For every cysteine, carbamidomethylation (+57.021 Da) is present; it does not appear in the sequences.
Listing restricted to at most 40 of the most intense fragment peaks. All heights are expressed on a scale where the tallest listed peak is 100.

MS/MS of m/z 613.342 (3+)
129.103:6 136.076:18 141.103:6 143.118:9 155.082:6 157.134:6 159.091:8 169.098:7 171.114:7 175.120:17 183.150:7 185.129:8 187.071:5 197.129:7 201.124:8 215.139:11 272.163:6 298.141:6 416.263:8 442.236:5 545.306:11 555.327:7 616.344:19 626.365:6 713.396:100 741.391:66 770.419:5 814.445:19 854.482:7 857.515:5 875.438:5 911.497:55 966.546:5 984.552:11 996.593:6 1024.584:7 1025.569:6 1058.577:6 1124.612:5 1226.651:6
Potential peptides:
1. RGEVLADIGLTPAEIAGR (prob. 99%)
Mods: none
Monoisotopic mass: 1837.0058 Da
Matched intensity: 81%
Bonds covered: 11 of 17
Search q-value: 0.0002
Protein: 1-deoxy-D-xylulose-5-phosphate synthase (dxs1, A0ABY3YZF5)
Annotated peaks: 175.120 [y1+ +R], 416.263 [y4+ +IAG], 545.306 [y5+ +E], 616.344 [y6+ +A], 713.396 [y7+ +P], 814.445 [y8+ +T], 984.552 [y10+ +GL], 555.327 [b5+], 626.365 [b6+ +A], 741.391 [b7+ +D], 854.482 [b8+ +I], 911.497 [b9+ +G], 1024.584 [b10+ +L], 966.546 [y10-H2O+], 996.593 [a10+], 141.103 [int(PA-CO)], 143.118 [int(IG-CO)], 157.134 [int(LA-CO)], 169.098 [int(PA)], 171.114 [int(IG)], 185.129 [int(LA)], 187.071 [int(GE)], 197.129 [int(LT-H2O)], 215.139 [int(LT)], 272.163 [int(GLT)], 298.141 [int(PAE)]

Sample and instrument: The sample under study is from Streptomyces rimosus subsp. rimosus. Conditions of this sample: material: cells. Protease for the digest: trypsin. What were the spectra measured on? Q Exactive HF. The peak lists were processed by MaxQuant, which moves fragments of known charge to their 1+ m/z.